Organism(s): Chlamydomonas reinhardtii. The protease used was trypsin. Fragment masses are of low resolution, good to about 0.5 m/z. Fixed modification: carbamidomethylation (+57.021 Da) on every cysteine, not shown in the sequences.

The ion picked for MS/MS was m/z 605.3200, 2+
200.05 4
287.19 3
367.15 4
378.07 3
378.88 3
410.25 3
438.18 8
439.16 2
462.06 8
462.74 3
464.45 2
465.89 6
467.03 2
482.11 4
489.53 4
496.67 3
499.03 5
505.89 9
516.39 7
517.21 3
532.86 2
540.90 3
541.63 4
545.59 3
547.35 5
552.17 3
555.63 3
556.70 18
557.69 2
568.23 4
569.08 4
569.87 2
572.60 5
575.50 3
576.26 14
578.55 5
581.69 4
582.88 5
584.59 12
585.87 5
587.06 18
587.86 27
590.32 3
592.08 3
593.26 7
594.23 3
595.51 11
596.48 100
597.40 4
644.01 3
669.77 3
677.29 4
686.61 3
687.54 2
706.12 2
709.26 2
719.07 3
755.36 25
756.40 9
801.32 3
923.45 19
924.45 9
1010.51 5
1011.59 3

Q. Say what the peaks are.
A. 755.36 [y9], 923.45 [y11], 1010.51 [y12], 505.89 [y12(2+)], 200.05 [b2], 287.19 [b3], 552.17 [b6], 367.15 [b4-NH3], 438.18 [b5-NH3], 677.29 [b8-NH3], 596.48 [prec-H2O(2+)], 439.16 [b5-NH3 M+1], 756.40 [y9 M+1], 924.45 [y11 M+1], 1011.59 [y12 M+1]

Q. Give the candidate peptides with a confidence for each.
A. QASPAPAAGAAAAR
Certainty: almost certain
Lower-ranked matches: n/a

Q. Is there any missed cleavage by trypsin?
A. Missed cleavages: none.

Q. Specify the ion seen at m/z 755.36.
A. Peak at m/z 755.36, assigned y9: the last 9 residues (PAAGAAAAR), charge 1+.

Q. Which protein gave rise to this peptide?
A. Protein kinase domain-containing protein (CHLRE_16g664850v5, A0A2K3CTS3), residues 24 to 37.

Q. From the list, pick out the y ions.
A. y9, y11 and y12.